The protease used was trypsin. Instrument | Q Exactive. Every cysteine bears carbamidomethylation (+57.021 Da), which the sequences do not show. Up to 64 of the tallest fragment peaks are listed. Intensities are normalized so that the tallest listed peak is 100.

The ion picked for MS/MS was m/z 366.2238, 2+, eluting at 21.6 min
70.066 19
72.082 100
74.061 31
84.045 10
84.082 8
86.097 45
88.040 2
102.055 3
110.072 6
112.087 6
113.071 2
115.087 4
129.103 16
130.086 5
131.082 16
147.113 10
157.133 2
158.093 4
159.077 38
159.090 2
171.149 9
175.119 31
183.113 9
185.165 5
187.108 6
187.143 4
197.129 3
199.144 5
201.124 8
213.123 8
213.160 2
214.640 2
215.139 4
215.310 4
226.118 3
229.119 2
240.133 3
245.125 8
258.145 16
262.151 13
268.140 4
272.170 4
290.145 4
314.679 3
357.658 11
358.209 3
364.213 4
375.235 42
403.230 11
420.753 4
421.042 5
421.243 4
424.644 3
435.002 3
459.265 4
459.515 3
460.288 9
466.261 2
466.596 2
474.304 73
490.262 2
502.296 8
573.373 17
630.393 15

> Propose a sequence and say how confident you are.
TGVVLSR, probability 0.99

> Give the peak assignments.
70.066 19 unassigned
72.082 100 imm V
74.061 31 a1
84.045 10 unassigned
84.082 8 unassigned
86.097 45 imm L/I
88.040 2 unassigned
102.055 3 unassigned
110.072 6 unassigned
112.087 6 imm R-NH3
113.071 2 unassigned
115.087 4 unassigned
129.103 16 unassigned
130.086 5 unassigned
131.082 16 a2
147.113 10 unassigned
157.133 2 unassigned
158.093 4 y1-NH3
159.077 38 b2
159.090 2 unassigned
171.149 9 VV-CO internal
175.119 31 y1
183.113 9 LS-H2O internal
185.165 5 VL-CO internal
187.108 6 unassigned
187.143 4 unassigned
197.129 3 unassigned
199.144 5 VV internal
201.124 8 LS internal
213.123 8 unassigned
213.160 2 VL internal
214.640 2 unassigned
215.139 4 unassigned
215.310 4 unassigned
226.118 3 unassigned
229.119 2 unassigned
240.133 3 b3-H2O
245.125 8 y2-NH3
258.145 16 b3
262.151 13 y2
268.140 4 unassigned
272.170 4 unassigned
290.145 4 unassigned
314.679 3 unassigned
357.658 11 unassigned
358.209 3 y3-NH3
364.213 4 unassigned
375.235 42 y3
403.230 11 unassigned
420.753 4 unassigned
421.042 5 unassigned
421.243 4 unassigned
424.644 3 unassigned
435.002 3 unassigned
459.265 4 unassigned
459.515 3 unassigned
460.288 9 unassigned
466.261 2 unassigned
466.596 2 unassigned
474.304 73 y4
490.262 2 unassigned
502.296 8 unassigned
573.373 17 y5
630.393 15 y6

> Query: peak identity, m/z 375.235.
That's y3 at m/z 375.235, in other words the last 3 residues (LSR), charge 1+.

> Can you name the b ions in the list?
b2 and b3.

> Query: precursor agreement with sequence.
Calculation gives m/z 366.2241, hence an error of -0.9 ppm.